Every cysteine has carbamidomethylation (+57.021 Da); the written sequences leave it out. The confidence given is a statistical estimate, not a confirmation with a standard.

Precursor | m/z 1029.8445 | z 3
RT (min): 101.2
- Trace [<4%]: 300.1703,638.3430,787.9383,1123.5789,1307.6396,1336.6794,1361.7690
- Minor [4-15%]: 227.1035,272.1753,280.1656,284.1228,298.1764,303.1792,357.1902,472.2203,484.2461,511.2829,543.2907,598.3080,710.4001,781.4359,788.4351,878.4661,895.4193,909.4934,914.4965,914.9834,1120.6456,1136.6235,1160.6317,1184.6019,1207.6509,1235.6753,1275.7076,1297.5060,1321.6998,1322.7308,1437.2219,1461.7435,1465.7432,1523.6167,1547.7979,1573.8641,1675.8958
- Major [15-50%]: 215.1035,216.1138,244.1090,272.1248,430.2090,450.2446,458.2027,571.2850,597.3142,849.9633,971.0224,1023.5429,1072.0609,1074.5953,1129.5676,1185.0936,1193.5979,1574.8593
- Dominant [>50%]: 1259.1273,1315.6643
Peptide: DVGWLMQDSDLEPLREEPVYLAQVER
Reliability: probable, 90%
Molecular formula: C136H211N35O45S
Precursor mass error: +3.2 ppm
Backbone bonds with an ion: 12 of 25
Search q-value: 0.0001
Source protein: Lipoprotein (MXAN_6537, Q1CY64)
Location: 171-196
Precursor neutral mass: 3086.512 Da
Fragment matches: 215.10 b2; 216.11 GW-28 internal; 227.10 EP internal; 244.11 GW internal; 272.12 b3; 272.18 WL-28 internal; 300.17 WL internal; 357.19 GWL internal; 430.21 a4; 458.20 b4; 543.29 a5; 571.29 b5; 849.96 y14^2+; 878.47 y7; 914.50 y15^2+; 971.02 y16^2+; 1072.06 y18^2+; 1074.60 y9; 1129.57 y19^2+; 1184.60 y20-18^2+; 1185.09 y20-17^2+; 1193.60 y20^2+; 1259.13 y21^2+; 1315.66 y22^2+; 1437.22 y24^2+

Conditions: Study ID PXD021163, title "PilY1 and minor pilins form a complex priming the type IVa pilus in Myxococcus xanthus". Organism: Myxococcus xanthus DK 1622. Sample details: strain: DK1622 derivative. Proteolysis was carried out with trypsin. Instrument | Q Exactive.